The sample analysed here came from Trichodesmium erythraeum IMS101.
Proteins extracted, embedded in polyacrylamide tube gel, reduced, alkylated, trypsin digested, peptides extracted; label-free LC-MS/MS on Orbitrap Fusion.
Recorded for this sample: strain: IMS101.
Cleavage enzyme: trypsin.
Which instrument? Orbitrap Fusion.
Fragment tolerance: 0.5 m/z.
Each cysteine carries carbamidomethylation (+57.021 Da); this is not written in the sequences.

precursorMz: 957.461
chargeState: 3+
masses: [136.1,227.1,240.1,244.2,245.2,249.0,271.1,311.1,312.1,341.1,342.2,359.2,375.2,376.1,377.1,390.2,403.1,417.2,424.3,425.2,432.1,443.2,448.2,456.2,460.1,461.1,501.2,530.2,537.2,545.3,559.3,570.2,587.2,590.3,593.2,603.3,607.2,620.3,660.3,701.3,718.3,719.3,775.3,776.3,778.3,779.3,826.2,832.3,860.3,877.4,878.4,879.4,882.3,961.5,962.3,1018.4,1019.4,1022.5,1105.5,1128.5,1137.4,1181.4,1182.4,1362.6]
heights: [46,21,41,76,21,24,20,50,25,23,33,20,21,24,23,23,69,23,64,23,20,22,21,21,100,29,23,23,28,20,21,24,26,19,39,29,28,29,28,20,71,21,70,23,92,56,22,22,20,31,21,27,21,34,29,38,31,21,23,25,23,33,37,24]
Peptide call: [-17.0265]-QQYGFNGVYLLPVNLYGPEDNFDPK (prob. 99%)
Molecular formula: C135H188N30O40; Bonds covered: 13 of 24; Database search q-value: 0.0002; Protein match: GDP-L-fucose synthase (fcl, Q118X7); Species: Trichodesmium erythraeum
Peak annotations: y2 at 244.2 | y3 at 359.2 | y5 at 620.3 | y5++ at 311.1 | y8 at 961.5 | y9 at 1018.4 | y10 at 1181.4 | b2 at 240.1 | b3 at 403.1 | b4 at 460.1 | b5 at 607.2 | b7 at 778.3 | b8 at 877.4 | b24++ at 1362.6 | y2-NH3 at 227.1 | y3-H2O at 341.1 | y3-NH3 at 342.2 | y5-NH3 at 603.3 | y6-NH3 at 718.3 | b4-NH3 at 443.2 | b8-NH3 at 860.3 | b9-H2O at 1022.5 | a3 at 375.2 | Y immonium at 136.1 | b4 M+1 at 461.1 | y6-NH3 M+1 at 719.3 | b7 M+1 at 779.3 | b8 M+1 at 878.4 | y9 M+1 at 1019.4